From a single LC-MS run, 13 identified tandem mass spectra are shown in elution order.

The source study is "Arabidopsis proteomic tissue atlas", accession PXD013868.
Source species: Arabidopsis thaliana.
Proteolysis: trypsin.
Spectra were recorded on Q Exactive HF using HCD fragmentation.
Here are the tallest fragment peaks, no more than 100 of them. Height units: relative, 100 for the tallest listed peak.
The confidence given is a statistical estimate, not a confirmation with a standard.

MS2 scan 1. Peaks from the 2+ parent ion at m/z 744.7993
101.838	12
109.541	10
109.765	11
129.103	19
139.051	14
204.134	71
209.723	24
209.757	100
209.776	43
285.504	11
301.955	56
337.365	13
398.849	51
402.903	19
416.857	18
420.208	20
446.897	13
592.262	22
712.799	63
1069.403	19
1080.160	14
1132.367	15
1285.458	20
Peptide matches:
  GREEM[Oxidation]YDGDSEGK (probable, 90%)
Theoretical neutral mass: 1487.5835 Da
Explained intensity: 36%
Cleavages seen: 3 of 12
Fragment annotation: 204.134 y2, 712.799 precursor-CH4SO^2+, 592.262 y6, 1285.458 b11, 420.208 y4, 1069.403 b9, 129.103 y1-H2O

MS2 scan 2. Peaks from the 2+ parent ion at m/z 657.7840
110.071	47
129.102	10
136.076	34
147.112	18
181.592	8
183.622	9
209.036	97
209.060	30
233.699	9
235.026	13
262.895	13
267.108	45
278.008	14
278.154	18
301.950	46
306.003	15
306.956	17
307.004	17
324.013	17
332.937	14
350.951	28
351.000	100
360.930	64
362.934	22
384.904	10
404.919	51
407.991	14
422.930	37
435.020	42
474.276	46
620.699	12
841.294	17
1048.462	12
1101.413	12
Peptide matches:
  HETQDDDPVMK (probable, 90%)
Theoretical neutral mass: 1313.5558 Da
Explained intensity: 22%
Cleavages seen: 4 of 10
Protein's organism: Arabidopsis thaliana
Fragment annotation: 110.071 Imm-H, 474.276 y4, 267.108 b2, 147.112 y1, 278.154 y2, 841.294 b7, 1048.462 y9, 129.102 y1-H2O

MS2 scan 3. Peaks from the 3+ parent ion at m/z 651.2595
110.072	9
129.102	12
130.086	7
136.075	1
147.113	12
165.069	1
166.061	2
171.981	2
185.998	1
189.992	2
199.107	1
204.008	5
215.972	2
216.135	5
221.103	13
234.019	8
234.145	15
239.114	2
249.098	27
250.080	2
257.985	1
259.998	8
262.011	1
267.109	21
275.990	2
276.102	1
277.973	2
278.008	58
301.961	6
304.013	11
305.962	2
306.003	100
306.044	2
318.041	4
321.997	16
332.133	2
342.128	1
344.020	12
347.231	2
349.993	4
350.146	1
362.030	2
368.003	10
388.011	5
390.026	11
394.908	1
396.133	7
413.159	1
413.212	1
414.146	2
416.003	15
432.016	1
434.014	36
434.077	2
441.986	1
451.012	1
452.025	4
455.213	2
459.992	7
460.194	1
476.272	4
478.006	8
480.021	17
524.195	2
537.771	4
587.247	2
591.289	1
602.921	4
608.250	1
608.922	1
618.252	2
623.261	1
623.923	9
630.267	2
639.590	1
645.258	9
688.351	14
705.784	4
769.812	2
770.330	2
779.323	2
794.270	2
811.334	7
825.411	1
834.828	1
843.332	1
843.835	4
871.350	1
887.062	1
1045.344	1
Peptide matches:
  EHM[Oxidation]QYC[Carbamidomethyl]M[Oxidation]DHPDEISK (confident, 99%)
Theoretical neutral mass: 1950.7546 Da
Explained intensity: 29%
Cleavages seen: 9 of 14
Fragment annotation: 249.098 b2-H2O, 267.109 b2, 234.145 y2, 688.351 y6, 147.113 y1, 129.102 y1-H2O, 645.258 precursor-H2O^3+, 110.072 Imm-H, 396.133 b3-H2O, 130.086 y1-NH3, 811.334 y13-CH4SO^2+, 216.135 y2-H2O, 476.272 y4, 705.784 y11^2+, 524.195 b4-H2O, 239.114 a2, 769.812 y12^2+, 414.146 b3, 455.213 int(PDEI), 347.231 y3, 794.270 b12-H2O^2+, 350.146 b3-CH4SO, 342.128 int(PDE), 825.411 y7, 843.332 y13^2+, 834.828 y13-NH3^2+, 136.075 Imm-Y, 413.159 int(HM[Oxidation]Q), 413.212 y7^2+

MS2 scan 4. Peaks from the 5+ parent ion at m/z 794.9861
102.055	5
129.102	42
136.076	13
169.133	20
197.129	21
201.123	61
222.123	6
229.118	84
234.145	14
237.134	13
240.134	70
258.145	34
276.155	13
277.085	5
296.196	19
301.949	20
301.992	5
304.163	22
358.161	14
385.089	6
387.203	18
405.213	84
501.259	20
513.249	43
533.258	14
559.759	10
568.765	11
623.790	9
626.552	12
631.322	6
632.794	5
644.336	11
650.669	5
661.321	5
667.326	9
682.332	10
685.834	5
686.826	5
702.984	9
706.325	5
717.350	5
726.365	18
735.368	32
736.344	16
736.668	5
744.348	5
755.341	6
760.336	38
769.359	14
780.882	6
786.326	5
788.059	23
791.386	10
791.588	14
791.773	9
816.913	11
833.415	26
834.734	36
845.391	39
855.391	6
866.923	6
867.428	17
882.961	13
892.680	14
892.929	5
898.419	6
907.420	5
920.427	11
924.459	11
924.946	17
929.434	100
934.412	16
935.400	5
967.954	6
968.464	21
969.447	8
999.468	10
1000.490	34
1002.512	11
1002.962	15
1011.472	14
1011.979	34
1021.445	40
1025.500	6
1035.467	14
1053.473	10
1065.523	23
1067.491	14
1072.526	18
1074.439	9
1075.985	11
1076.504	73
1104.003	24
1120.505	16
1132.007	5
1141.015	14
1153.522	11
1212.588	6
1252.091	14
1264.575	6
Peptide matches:
  EKFPLGEKPGGDDVPVVTTM[Oxidation]PAPHSVEDHKPEEEEK (probable, 90%)
Theoretical neutral mass: 3969.8942 Da
Explained intensity: 40%
Cleavages seen: 13 of 35
Fragment annotation: 929.434 y16^2+, 405.213 b3, 240.134 b2-H2O, 513.249 y8^2+, 129.102 y1-H2O, 845.391 y14^2+, 760.336 y6, 834.734 y22^3+, 258.145 b2, 735.368 b14^2+, 1104.003 y19^2+, 296.196 int(VPV), 387.203 b3-H2O, 726.365 b14-H2O^2+, 1002.962 y17^2+, 791.588 precursor-NH3^5+, 769.359 y20^3+, 882.961 b17^2+, 276.155 y2, 920.427 y16-H2O^2+, 1053.473 y18^2+, 791.386 precursor-H2O^5+, 1025.500 y8, 102.055 a1, 685.834 b13^2+

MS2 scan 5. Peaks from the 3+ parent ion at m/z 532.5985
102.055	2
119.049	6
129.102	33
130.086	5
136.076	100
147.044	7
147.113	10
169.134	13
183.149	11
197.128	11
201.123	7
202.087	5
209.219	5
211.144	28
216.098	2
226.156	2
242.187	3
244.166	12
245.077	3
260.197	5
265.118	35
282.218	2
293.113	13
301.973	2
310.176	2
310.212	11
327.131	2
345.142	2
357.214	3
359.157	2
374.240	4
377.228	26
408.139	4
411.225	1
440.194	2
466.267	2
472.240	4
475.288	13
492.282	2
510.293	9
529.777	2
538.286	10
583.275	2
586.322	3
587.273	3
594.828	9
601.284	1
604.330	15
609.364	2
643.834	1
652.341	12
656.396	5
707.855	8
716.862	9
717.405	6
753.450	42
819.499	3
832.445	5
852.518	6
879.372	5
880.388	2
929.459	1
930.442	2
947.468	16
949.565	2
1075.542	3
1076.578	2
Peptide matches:
  YEDLKDDIETNLK (confident, 99%)
Theoretical neutral mass: 1594.7726 Da
Explained intensity: 59%
Cleavages seen: 12 of 12
Protein's organism: Arabidopsis thaliana
Fragment annotation: 136.076 Imm-Y, 265.118 a2, 129.102 y1-H2O, 947.468 y8, 604.330 y5, 293.113 b2, 475.288 y4, 652.341 y11^2+, 147.113 y1, 538.286 y9^2+, 716.862 y12^2+, 594.828 y10^2+, 707.855 y12-H2O^2+, 832.445 y7, 260.197 y2, 130.086 y1-NH3, 879.372 b7, 408.139 b3, 472.240 int(DLKD), 374.240 y3, 245.077 int(ED), 357.214 y3-NH3, 586.322 y5-H2O, 242.187 y2-H2O, 216.098 int(TN), 102.055 Imm-E, 345.142 int(ETN), 529.777 y9-NH3^2+, 359.157 int(KDD), 440.194 b7^2+, 327.131 int(ETN-H2O), 930.442 y8-NH3, 929.459 y8-H2O, 643.834 y11-NH3^2+

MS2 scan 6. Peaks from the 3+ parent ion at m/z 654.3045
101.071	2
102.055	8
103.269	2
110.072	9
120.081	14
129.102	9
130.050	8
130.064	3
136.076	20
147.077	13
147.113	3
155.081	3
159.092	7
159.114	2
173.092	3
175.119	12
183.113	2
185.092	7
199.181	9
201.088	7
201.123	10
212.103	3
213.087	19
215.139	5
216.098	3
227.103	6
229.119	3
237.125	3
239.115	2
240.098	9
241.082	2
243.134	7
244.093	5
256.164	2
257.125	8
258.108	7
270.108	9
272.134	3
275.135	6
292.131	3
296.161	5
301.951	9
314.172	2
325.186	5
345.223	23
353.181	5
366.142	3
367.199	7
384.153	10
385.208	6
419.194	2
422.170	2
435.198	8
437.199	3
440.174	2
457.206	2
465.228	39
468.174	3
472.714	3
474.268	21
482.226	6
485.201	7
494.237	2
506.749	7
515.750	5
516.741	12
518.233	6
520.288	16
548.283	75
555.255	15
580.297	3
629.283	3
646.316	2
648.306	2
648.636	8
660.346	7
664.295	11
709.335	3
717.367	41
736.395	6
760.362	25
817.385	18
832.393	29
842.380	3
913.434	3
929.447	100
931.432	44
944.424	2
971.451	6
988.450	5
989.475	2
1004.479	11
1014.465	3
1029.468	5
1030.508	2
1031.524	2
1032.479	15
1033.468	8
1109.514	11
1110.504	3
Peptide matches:
  DRYIPDGNTPDGWEGLR (probable, 90%)
Theoretical neutral mass: 1959.9075 Da
Explained intensity: 64%
Cleavages seen: 13 of 16
Fragment annotation: 929.447 y8, 548.283 b4, 931.432 b8, 717.367 y6, 465.228 y8^2+, 832.393 y7, 760.362 b6, 345.223 y3, 474.268 y4, 136.076 Imm-Y, 213.087 int(PD), 817.385 b7, 520.288 a4, 1032.479 b9, 175.119 y1, 516.741 b9^2+, 1004.479 a9, 384.153 int(PDGN), 270.108 int(PDG), 435.198 b3, 102.055 Imm-E, 648.636 precursor-NH3^3+, 185.092 int(PD-CO), 660.346 y5, 485.201 int(PDGNT), 159.092 Imm-W, 506.749 y9-H2O^2+, 515.750 y9^2+, 272.134 b2, 216.098 int(NT), 1014.465 b9-H2O, 648.306 precursor-H2O^3+

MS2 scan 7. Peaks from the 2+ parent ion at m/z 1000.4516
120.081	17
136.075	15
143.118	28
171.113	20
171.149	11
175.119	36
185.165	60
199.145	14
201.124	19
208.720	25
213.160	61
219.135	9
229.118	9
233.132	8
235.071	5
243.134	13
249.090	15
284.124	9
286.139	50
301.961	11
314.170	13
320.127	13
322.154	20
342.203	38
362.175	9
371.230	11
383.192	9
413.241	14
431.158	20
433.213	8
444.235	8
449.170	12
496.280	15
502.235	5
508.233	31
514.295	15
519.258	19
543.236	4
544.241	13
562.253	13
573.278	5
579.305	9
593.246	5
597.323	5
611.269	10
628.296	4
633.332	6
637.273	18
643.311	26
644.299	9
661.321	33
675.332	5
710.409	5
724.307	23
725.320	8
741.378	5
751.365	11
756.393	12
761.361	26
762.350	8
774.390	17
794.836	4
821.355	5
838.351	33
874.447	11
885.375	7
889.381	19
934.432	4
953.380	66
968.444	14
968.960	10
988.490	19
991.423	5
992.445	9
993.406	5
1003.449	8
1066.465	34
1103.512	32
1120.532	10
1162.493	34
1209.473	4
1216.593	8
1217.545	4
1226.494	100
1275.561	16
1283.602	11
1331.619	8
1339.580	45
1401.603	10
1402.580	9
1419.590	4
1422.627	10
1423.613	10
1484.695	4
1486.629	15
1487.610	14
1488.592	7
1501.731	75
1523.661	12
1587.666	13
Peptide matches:
  VLEATM[Oxidation]IC[Carbamidomethyl]IDNSEWM[Oxidation]R (confident, 99%)
Theoretical neutral mass: 1998.8849 Da
Explained intensity: 56%
Cleavages seen: 14 of 15
Fragment annotation: 1226.494 y9, 953.380 y7, 213.160 b2, 185.165 a2, 1339.580 y10, 342.203 b3, 175.119 y1, 1066.465 y8, 1162.493 y9-CH4SO, 838.351 y6, 661.321 b6, 508.233 y3, 643.311 b6-H2O, 724.307 y5, 322.154 y2, 889.381 y7-CH4SO, 201.124 int(ID-CO), 637.273 y4, 249.090 int(TM[Oxidation]), 514.295 b5, 1486.629 y11, 496.280 b5-H2O, 413.241 b4, 968.444 precursor-CH4SO^2+, 314.170 int(LEA), 1587.666 y12, 243.134 int(LE), 320.127 int(ATM[Oxidation]), 449.170 int(EATM[Oxidation]), 756.393 b7-H2O, 1523.661 y12-CH4SO, 229.118 int(ID), 362.175 int(TM[Oxidation]I), 433.213 int(ATM[Oxidation]I), 444.235 y3-CH4SO, 885.375 y14-H2O^2+, 633.332 a6, 597.323 b6-CH4SO, 502.235 int(IC[Carbamidomethyl]ID), 573.278 y4-CH4SO, 710.409 b7-CH4SO, 1209.473 y9-NH3, 934.432 b8

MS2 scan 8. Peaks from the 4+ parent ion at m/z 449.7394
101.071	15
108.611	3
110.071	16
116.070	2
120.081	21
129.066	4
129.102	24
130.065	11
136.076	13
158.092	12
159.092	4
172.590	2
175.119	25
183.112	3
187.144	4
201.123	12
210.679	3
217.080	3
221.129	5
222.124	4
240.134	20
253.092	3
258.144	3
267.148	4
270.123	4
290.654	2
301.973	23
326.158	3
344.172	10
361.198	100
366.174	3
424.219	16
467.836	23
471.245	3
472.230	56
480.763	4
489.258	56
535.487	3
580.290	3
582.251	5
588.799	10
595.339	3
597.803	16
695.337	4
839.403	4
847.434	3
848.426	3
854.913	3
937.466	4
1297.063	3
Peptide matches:
  EKELLHDITDLQWR (probable, 90%)
Theoretical neutral mass: 1794.9264 Da
Explained intensity: 66%
Cleavages seen: 5 of 13
Fragment annotation: 361.198 y2, 489.258 y3, 472.230 y3-NH3, 175.119 y1, 240.134 b2-H2O, 424.219 b7-H2O^2+, 110.071 Imm-H, 597.803 b10^2+, 101.071 Imm-Q, 158.092 y1-NH3, 588.799 b10-H2O^2+, 344.172 y2-NH3, 159.092 Imm-W, 480.763 b8-H2O^2+, 595.339 b5-H2O, 847.434 b7-H2O, 366.174 int(LHD), 258.144 b2, 471.245 y3-H2O, 253.092 int(HD), 217.080 int(TD), 172.590 y2-NH3^2+

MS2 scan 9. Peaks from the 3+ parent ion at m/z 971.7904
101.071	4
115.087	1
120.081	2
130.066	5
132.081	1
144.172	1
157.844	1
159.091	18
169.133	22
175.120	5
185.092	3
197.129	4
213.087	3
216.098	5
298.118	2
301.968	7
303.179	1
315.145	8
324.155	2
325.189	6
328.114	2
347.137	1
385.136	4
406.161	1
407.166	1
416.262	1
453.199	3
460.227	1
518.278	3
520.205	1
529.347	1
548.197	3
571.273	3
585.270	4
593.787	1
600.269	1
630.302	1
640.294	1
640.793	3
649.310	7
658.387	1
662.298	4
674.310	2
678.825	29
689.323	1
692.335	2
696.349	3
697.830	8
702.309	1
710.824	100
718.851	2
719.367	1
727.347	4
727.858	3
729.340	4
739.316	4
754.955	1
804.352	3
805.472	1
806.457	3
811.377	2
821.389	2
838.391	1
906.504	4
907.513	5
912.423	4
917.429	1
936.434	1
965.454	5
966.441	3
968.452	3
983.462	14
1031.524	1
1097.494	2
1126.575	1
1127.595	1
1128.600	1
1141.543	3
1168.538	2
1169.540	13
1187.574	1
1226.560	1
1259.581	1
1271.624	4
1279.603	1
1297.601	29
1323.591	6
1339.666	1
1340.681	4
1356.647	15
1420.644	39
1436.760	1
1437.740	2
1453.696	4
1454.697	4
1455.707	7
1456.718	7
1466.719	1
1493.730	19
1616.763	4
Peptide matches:
  TNMLVHDTAWQPVPPEEFESSPVM[Oxidation]R (confident, 99%)
Theoretical neutral mass: 2912.3473 Da
Explained intensity: 79%
Cleavages seen: 18 of 24
Protein's organism: Arabidopsis thaliana
Fragment annotation: 710.824 y12^2+, 1420.644 y12, 1297.601 b11, 678.825 y12-CH4SO^2+, 169.133 int(PV-CO), 1493.730 b13, 159.091 Imm-W, 1356.647 y12-CH4SO, 983.462 b9, 1169.540 b10, 697.830 b12^2+, 315.145 int(WQ), 1456.718 y13-CH4SO M+1, 1455.707 y13-CH4SO, 649.310 b11^2+, 325.189 int(QPV), 1323.591 y11, 216.098 b2, 965.454 b9-H2O, 175.120 y1, 585.270 b10^2+, 197.129 int(PV), 1616.763 y14, 101.071 Imm-Q, 912.423 b8, 662.298 y11^2+, 453.199 int(PPEE), 804.352 y7-NH3, 1141.543 a10, 518.278 y4, 696.349 b6, 966.441 b9-NH3, 968.452 y8, 640.793 b11-NH3^2+, 185.092 int(SP), 811.377 b7, 821.389 y7, 692.335 y6, 324.155 int(PPE), 120.081 Imm-F, 1097.494 y9, 689.323 b12-NH3^2+, 347.137 b3, 406.161 int(EEF), 600.269 int(PPEEF), 460.227 b4, 702.309 y12-NH3^2+, 640.294 b11-H2O^2+, 630.302 y11-CH4SO^2+

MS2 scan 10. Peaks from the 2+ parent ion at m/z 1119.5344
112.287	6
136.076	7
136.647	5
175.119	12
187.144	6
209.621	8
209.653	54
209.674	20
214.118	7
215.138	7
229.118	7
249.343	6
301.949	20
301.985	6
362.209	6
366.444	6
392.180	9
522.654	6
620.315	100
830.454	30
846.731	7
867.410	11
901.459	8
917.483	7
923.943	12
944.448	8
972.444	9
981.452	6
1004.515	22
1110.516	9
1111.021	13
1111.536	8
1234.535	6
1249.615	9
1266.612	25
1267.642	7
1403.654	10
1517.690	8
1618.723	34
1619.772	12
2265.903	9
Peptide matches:
  YLDLSENHFDSSPIPSGFGR (probable, 90%)
Theoretical neutral mass: 2237.0389 Da
Explained intensity: 61%
Cleavages seen: 11 of 19
Fragment annotation: 620.315 y6, 1618.723 b14, 830.454 y8, 1266.612 y12, 1004.515 y10, 1111.021 precursor-NH3^2+, 923.943 y17^2+, 175.119 y1, 867.410 y16^2+, 1403.654 y13, 972.444 b8, 1110.516 precursor-H2O^2+, 392.180 b3, 944.448 a8, 1517.690 y14, 229.118 int(LD), 917.483 y9, 136.076 Imm-Y, 981.452 y18^2+, 1234.535 b10

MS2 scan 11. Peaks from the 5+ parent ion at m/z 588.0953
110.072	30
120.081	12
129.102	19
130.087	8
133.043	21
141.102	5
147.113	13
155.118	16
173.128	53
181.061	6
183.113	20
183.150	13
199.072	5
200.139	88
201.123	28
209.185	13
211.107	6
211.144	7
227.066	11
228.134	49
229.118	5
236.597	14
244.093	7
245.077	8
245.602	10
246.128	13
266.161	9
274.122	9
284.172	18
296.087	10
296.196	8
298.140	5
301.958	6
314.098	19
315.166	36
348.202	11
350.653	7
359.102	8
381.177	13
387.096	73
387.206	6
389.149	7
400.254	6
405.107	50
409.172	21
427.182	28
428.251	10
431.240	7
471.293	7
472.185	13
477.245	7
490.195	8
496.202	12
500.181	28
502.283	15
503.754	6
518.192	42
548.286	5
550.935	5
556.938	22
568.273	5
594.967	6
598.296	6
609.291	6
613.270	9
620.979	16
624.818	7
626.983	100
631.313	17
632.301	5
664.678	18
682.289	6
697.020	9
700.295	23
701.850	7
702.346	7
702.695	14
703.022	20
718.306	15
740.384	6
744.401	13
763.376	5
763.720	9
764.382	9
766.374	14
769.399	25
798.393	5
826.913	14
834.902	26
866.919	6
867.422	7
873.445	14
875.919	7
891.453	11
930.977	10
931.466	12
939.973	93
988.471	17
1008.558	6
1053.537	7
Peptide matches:
  EDC[Carbamidomethyl]ILSLNIPLHEATNKDELEAFHK (confident, 99%)
Theoretical neutral mass: 2935.4386 Da
Explained intensity: 74%
Cleavages seen: 20 of 24
Fragment annotation: 626.983 y16^3+, 939.973 y16^2+, 200.139 int(LN-CO), 387.096 b3-H2O, 173.128 int(LS-CO), 405.107 b3, 228.134 int(LN), 518.192 b4, 315.166 int(SLN), 110.072 Imm-H, 201.123 int(LS), 500.181 b4-H2O, 834.902 y14^2+, 769.399 y20^3+, 700.295 b6-H2O, 556.938 y14^3+, 133.043 Imm-C(cam), 183.113 int(LS-H2O), 129.102 y1-H2O, 664.678 y17^3+, 284.172 y2, 631.313 y5, 988.471 y8, 718.306 b6, 502.283 y4, 766.374 y13^2+, 702.695 y18^3+, 873.445 y7, 183.150 int(IP-CO), 147.113 y1, 246.128 int(C[Carbamidomethyl]I-CO), 744.401 y6, 931.466 y16-NH3^2+, 120.081 Imm-F, 891.453 y15^2+, 227.066 b2-H2O, 348.202 int(PLH), 428.251 int(LSLN), 930.977 y16-H2O^2+, 266.161 y2-H2O, 274.122 int(C[Carbamidomethyl]I), 613.270 b5-H2O, 245.077 b2, 490.195 a4, 130.087 y1-NH3, 211.144 int(IP), 702.346 y12^2+ M+1, 477.245 int(PLHE), 701.850 y12^2+, 1053.537 y18^2+, 431.240 y3, 389.149 int(DC[Carbamidomethyl]I), 740.384 y19^3+, 387.206 int(C[Carbamidomethyl]IL), 548.286 int(PLHEA)

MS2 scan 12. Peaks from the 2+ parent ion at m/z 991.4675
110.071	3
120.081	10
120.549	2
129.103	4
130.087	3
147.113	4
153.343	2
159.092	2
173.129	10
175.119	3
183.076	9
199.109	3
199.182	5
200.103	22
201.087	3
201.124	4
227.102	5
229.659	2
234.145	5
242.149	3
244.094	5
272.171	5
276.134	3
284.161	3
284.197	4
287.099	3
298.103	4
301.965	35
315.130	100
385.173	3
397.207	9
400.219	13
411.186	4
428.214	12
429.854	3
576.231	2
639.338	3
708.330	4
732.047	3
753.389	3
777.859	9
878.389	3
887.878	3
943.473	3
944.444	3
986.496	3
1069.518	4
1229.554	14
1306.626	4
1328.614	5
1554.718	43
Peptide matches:
  AQDLPEVC[Carbamidomethyl]GEIMLEYSK (confident, 99%)
Theoretical neutral mass: 1980.9173 Da
Explained intensity: 67%
Cleavages seen: 10 of 16
Fragment annotation: 315.130 b3, 1554.718 y13, 200.103 b2, 1229.554 y10, 400.219 a4, 428.214 b4, 777.859 y13^2+, 183.076 b2-NH3, 397.207 y3, 244.094 int(QD), 1328.614 y11, 227.102 int(PE), 234.145 y2, 411.186 b4-NH3, 298.103 b3-NH3, 147.113 y1, 1069.518 y9, 129.103 y1-H2O, 639.338 y5, 199.109 int(PE-CO), 130.087 y1-NH3

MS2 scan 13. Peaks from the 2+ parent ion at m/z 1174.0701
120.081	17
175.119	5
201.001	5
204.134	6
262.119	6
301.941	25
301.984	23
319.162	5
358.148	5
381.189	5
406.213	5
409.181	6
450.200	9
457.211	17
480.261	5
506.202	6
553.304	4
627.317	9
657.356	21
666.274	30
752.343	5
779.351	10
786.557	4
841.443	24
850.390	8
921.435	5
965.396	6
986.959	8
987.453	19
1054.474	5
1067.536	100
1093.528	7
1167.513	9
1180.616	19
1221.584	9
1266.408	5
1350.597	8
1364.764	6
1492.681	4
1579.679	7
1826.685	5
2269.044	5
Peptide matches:
  ELTESFM[Oxidation]EALIPEPSPGNIEK (probable, 90%)
Theoretical neutral mass: 2346.1301 Da
Explained intensity: 41%
Cleavages seen: 5 of 20
Fragment annotation: 1067.536 y10, 841.443 y8, 657.356 y6, 1180.616 y11, 120.081 Imm-F, 1167.513 b10, 965.396 b8-H2O, 1364.764 y13
Likely also present: GFGFVNFNDEGAATAAISEMDGK (2+, m/z 1174.53): 204.134 y2, 262.119 b3, 319.162 y3, 450.200 y4, 666.274 y6, 921.435 y9, 1221.584 y13, 1579.679 y16